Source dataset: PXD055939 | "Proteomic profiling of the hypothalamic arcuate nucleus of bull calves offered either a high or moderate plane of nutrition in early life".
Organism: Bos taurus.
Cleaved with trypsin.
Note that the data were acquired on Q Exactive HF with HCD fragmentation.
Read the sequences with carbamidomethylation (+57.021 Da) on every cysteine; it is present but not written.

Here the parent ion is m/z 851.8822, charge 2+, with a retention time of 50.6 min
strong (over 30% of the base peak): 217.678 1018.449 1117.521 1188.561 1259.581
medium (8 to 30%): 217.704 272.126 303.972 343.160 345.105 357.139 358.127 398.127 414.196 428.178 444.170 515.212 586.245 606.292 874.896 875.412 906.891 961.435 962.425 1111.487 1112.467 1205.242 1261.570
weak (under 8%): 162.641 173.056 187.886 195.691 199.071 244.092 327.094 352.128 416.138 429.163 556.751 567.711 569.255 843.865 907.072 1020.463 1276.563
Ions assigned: 606.292 is y5, 961.435 is y8 +PEE, 1018.449 is y9 +G, 1117.521 is y10 +V, 1188.561 is y11 +A, 1259.581 is y12 +A, 173.056 is b2 +GD, 345.105 is b4 +GD, 444.170 is b5 +V, 515.212 is b6 +A, 586.245 is b7 +A, 327.094 is b4-H2O, 272.126 is int(GDV), 343.160 is int(GDVA)
Possible sequences: {"GDGDVAAVGPEEGSWEK": "99%"}
PTMs: none; Precursor error: +1.0 ppm; Stretches of unproven order: G1-D2, G3-D4, P10-E12, G13-K17